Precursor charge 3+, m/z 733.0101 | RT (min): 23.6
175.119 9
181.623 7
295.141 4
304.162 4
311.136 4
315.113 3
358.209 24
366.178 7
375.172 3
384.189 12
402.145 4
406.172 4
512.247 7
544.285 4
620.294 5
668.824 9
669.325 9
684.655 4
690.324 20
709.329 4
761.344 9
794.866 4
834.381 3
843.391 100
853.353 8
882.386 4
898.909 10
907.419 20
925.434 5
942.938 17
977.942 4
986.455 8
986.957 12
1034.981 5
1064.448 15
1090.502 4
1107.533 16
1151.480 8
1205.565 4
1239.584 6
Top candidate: AGPSAQPATSREPADGAEAEER
Match probability: 90%
Modified residues: none
Calculated mass: 2196.0043 Da
Mass error: +1.9 ppm
Intensity explained: 63%
Bond coverage: 10 of 21
Organism: Cricetulus griseus
Order not shown by the fragments: A8-D15, G16-E20
Identified fragments:
175.119 9 y1
181.623 7 ?
295.141 4 b4-H2O
304.162 4 y2
311.136 4 ?
315.113 3 ?
358.209 24 ?
366.178 7 b5-H2O
375.172 3 ?
384.189 12 b5
402.145 4 ?
406.172 4 ?
512.247 7 b6
544.285 4 ?
620.294 5 ?
668.824 9 ?
669.325 9 ?
684.655 4 ?
690.324 20 y20(3+)
709.329 4 y21(3+)
761.344 9 y7
794.866 4 y15(2+)
834.381 3 y16-H2O(2+)
843.391 100 y16(2+)
853.353 8 ?
882.386 4 ?
898.909 10 y17-NH3(2+)
907.419 20 y17(2+)
925.434 5 ?
942.938 17 y18(2+)
977.942 4 y19-NH3(2+)
986.455 8 y19(2+)
986.957 12 y19(2+) M+1
1034.981 5 y20(2+)
1064.448 15 ?
1090.502 4 ?
1107.533 16 ?
1151.480 8 ?
1205.565 4 ?
1239.584 6 ?
Likely co-fragmented peptide: GPC[Carbamidomethyl]SPNPC[Carbamidomethyl]YNDGK/2 at m/z 733.30, with 315.113: b3, 402.145: b4, 853.353: y7, 1064.448: y9, 1151.480: y10

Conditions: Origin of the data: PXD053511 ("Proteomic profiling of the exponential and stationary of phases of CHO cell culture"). The sample was sourced from Cricetulus griseus. Cells treated briefly with cycloheximide, pelleted, RIPA lysis with sonication, semi-automated SP3 tryptic digestion; nano-LC C18 (50 cm PepMap) 140 min gradient, Orbitrap Eclipse positive-mode DDA with HCD, Orbitrap MS2. The digestion used trypsin. MS2 spectra: HCD, acquired on Orbitrap Eclipse.